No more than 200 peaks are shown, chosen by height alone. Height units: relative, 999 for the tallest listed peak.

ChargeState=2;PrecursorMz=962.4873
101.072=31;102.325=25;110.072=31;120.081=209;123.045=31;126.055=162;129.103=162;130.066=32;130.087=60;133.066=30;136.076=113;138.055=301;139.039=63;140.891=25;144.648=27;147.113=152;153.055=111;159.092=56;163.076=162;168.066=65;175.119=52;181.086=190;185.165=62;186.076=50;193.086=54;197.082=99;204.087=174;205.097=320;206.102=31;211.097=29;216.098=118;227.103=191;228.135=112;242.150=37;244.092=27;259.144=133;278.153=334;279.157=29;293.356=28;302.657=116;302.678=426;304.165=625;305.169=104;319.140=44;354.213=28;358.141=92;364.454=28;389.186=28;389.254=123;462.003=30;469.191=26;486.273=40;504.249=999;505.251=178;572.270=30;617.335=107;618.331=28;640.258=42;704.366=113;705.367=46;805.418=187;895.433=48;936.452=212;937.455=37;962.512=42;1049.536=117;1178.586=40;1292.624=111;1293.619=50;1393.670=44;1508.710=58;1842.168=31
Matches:
  FGVINTNELMTSLPEMK [0.99]
Elemental formula: C84H138N20O27S2
Error: +6.2 ppm
Neutral mass: 1922.960 Da
Labelled peaks: y4 = 504.249, b3 = 304.165, y2 = 278.153, b2 = 205.097, y8 = 936.452, imm. F = 120.081, internal PE = 227.103, y7 = 805.418, y4 13C = 505.251, y1-H2O = 129.103, y1 = 147.113, internal NT = 216.098, y9 = 1049.536, y6 = 704.366, internal IN = 228.135, y11 = 1292.624, y5 = 617.335, b3 13C = 305.169, internal PEM = 358.141, y1-NH3 = 130.087, y11 13C = 1293.619, y6 13C = 705.367, y12 = 1393.670, y10 = 1178.586, y8 13C = 937.455, b2 13C = 206.102, y2 13C = 279.157, y3-H2O = 389.186, internal NE = 244.092

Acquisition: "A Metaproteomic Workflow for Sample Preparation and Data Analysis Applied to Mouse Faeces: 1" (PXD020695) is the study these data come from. Experimental condition: organism: mouse gut metagenome; material: faeces. Digestion enzyme: trypsin. The spectra come from Q Exactive HF, and fragmentation was by HCD.